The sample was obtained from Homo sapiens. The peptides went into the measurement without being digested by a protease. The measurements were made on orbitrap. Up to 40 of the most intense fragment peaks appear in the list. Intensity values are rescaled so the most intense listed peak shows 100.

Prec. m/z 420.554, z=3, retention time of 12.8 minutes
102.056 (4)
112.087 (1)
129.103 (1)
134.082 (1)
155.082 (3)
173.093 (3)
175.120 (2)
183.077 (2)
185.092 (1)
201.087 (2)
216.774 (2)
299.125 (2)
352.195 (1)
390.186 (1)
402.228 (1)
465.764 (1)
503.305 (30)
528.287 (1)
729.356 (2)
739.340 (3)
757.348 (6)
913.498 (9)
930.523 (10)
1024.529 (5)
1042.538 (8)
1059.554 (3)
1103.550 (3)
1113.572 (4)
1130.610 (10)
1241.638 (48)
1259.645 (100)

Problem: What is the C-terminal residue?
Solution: Arginine, written R.

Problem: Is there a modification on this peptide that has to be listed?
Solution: None.

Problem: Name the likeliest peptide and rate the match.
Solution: EAEARAEARTR
Conf.: secure

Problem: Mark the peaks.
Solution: 102.056: a1, 112.087: immonium R-NH3, 173.093: a2, 175.120: y1, 183.077: b2-H2O, 201.087: b2, 352.195: y6^2, 465.764: y8^2, 503.305: y4, 729.356: a7, 739.340: b7-H2O, 757.348: b7, 913.498: y8-NH3, 930.523: y8, 1042.538: y9-NH3, 1113.572: y10-NH3, 1130.610: y10, 1259.645: p

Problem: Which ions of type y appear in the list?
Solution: y1, y4, y6, y8 and y10.

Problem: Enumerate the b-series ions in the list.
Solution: b2 and b7.

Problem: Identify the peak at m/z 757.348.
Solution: m/z 757.348 = b7; the first 7 residues (EAEARAE), charge 1+.

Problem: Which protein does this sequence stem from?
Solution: Melanoma-associated antigen D1 (MAGED1, Q9Y5V3), residues 683 to 693.